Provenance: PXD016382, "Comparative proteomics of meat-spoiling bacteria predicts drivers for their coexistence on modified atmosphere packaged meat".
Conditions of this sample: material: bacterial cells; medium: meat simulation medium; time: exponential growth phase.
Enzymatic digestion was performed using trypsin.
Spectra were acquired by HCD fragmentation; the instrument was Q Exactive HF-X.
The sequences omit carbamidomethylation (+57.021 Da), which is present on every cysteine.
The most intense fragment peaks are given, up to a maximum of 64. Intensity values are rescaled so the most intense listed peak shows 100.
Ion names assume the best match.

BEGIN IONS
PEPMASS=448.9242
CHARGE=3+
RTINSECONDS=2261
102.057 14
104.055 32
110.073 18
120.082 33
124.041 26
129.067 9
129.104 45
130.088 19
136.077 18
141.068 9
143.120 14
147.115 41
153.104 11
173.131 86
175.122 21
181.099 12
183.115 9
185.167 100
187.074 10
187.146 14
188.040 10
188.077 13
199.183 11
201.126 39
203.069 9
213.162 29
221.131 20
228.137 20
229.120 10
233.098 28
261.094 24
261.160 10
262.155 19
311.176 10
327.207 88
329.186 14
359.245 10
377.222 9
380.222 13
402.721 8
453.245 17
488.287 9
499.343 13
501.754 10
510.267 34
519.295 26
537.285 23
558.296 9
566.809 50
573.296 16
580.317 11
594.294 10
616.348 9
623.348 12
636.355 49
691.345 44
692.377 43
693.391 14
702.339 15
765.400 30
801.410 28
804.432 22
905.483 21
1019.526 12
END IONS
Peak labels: immonium E at 102.06, y1 at 175.12, a2 at 185.17, b2 at 213.16, y2 at 262.16, internal INT-H2O at 311.18, internal VIN at 327.21, internal INT at 329.19, y7^2 at 402.72, y8^2 at 453.25, y9-NH3^2 at 501.75, y9^2 at 510.27, y4 at 519.30, y10-NH3^2 at 558.30, y10^2 at 566.81, y11^2 at 616.35, y6 at 691.35, y7 at 804.43, y8 at 905.48, y9 at 1019.53
Rank 1: LVINTLGDKESR, probability 0.90
PTMs: none | Chemical formula: C57H101N17O20 | Monoisotopic mass: 1343.7409 Da | Bonds covered: 9 of 11 | Protein's organism: Carnobacterium divergens | Precursor neutral mass: 1343.751 Da | Order not shown by the fragments: G7-D8, K9-E10